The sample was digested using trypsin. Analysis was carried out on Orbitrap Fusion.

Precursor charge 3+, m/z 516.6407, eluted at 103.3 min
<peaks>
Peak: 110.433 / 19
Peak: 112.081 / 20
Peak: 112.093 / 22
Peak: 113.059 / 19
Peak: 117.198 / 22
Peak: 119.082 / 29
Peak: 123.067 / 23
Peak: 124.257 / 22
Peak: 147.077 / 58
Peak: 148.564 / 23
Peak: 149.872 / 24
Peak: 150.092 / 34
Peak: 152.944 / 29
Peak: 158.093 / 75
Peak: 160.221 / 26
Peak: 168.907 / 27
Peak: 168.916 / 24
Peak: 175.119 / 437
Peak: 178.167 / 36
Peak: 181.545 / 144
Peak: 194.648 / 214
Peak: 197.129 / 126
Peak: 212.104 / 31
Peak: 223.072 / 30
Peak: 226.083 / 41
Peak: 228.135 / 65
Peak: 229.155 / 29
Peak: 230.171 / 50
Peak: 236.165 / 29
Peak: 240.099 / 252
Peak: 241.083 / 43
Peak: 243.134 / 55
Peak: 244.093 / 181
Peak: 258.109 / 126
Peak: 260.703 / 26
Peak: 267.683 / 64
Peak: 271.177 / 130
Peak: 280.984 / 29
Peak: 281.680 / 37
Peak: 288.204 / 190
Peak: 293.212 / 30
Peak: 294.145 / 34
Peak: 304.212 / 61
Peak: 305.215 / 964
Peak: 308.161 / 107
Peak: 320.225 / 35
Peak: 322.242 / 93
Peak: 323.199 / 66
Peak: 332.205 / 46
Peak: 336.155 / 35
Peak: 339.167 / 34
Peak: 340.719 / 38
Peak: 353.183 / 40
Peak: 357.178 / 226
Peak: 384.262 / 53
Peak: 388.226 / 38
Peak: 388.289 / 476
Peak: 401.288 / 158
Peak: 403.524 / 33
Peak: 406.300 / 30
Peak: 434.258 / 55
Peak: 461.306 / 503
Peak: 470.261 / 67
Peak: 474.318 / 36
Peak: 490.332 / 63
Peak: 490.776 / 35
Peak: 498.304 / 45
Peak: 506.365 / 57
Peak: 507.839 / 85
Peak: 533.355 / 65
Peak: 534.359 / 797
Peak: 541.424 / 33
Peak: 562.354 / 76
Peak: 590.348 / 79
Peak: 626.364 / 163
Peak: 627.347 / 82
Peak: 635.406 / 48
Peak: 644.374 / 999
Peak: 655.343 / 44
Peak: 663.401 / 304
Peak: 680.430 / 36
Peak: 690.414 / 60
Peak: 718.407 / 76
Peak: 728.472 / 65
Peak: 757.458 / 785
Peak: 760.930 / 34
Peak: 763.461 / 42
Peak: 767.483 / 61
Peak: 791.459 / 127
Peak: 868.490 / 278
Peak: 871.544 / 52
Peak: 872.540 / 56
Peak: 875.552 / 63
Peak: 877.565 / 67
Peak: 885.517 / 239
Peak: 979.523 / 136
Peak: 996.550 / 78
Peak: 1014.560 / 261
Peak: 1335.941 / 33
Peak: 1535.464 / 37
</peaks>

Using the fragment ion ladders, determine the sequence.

The precursor, m/z 516.6407 with charge state 3+, has neutral mass 1546.900 Da.

y series | from C-terminus | start H2O + H+ (19.018):
y1 175.119: +156.101 = R
y2 288.204: +113.085 = L/I
y3 401.288: +113.084 = L/I
y5 644.374: +243.086 = a gap, perhaps D + Q, or E + N, or G + W
y6 757.458: +113.084 = L/I
y7 885.517: +128.059 = Q
y8 1014.560: +129.043 = E
Step from the last y ion to MH+: 533.35 = a gap, perhaps K(+304.21) + T

b ions, from the N-terminus, starting at a proton (1.007):
b2 534.359: +533.352 = a gap, perhaps K(+304.21) + T
b3 663.401: +129.042 = E
b4 791.459: +128.058 = Q

The steps fix <533.352>EQL<243.086>LLR, where a mass stands for residues that they leave open. I and L are not distinguished.

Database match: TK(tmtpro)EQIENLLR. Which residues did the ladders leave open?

533.352 Da is TK(tmtpro), whose residues add up to 533.350.
243.086 Da is EN, whose residues add up to 243.086.
The peptide's calculated mass is 1546.900 Da.

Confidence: 0.99
Marked peaks: y1 at 175.119, y2 at 288.204, y3 at 401.288, y5 at 644.374, y6 at 757.458, y7 at 885.517, y8 at 1014.560, b2 at 534.359, b2++ at 267.683, b3 at 663.401, b3++ at 332.205, b4 at 791.459, y1-NH3 at 158.093, y2-NH3 at 271.177, y3-NH3 at 384.262, y4-NH3 at 498.304, y5-H2O at 626.364, y5-NH3 at 627.347, y7-NH3 at 868.490, y7-H2O++ at 434.258, y8-H2O at 996.550, b3-H2O++ at 323.199, a2 at 506.365, a3 at 635.406, a4 at 763.461, int. EN-H2O at 226.083, int. NL at 228.135, int. EQ-H2O at 240.099, int. IE at 243.134, int. EN at 244.093, int. EQ at 258.109, int. IEN-H2O at 339.167, int. IEN at 357.178, int. IENL at 470.261, int. K(tmtpro)E at 562.354, int. K(tmtpro)EQ at 690.414, tag ion at 305.215